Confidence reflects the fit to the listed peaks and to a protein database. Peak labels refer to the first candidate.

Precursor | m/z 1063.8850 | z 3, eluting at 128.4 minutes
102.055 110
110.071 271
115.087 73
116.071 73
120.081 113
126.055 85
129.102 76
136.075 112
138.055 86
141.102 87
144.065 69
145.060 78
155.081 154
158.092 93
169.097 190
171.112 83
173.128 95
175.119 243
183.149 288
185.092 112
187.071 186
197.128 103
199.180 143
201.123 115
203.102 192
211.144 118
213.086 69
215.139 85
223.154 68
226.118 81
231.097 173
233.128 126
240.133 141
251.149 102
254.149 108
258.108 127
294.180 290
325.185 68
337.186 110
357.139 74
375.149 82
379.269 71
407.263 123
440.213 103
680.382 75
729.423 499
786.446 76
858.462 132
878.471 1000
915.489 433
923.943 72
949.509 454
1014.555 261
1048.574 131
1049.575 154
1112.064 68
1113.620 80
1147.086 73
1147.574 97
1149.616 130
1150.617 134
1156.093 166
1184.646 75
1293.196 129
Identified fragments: y1 +R = 175.119 | y8 = 878.471 | y9 +A = 949.509 | y10 +V = 1048.574 | y11 +T = 1149.616 | y13^2 +PL = 680.382 | y24^2 = 1293.196 | b2 +TE = 231.097 | b4 +SG = 375.149 | y1-17 = 158.092 | b2-18 = 213.086 | b4-18 = 357.139 | b21-18^2 = 1112.064 | b22-18^2 = 1147.574 | a2 = 203.102 | internal PPV = 294.180 | internal PPVI = 407.263 | immonium E = 102.055 | immonium H = 110.071 | immonium Y = 136.075 | y10 iso1 = 1049.575 | y11 iso1 = 1150.617
Best candidate: TESGETPPVIHLEPIDN(deam)PLTVAPYGSISVR (toss-up); or TESGETPPVIHLEPIDNPLTVAPYGSISVR selected as M+1 (long shot)
Either deamidation, or the instrument picked a heavier isotope.
Observed mass: 3188.633 Da

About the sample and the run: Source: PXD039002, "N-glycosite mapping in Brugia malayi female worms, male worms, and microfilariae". Origin (species): Brugia malayi. Worm lysis in SDS/DTT, FASP trypsin digestion, optional Fbs1-GYR N-glycopeptide enrichment, PNGase F deglycosylation in 18O water; nanoLC C18 (Aurora 25 cm) 180 min gradient, Q Exactive, top-10 stepped-energy HCD, technical triplicates. Sample conditions: material: microfilariae; time: microfilariae; treatment: PNGase F deglycosylation in 18O water; extract: total tryptic peptides (no enrichment). The proteins underwent trypsin digestion. Acquired on Q Exactive with HCD.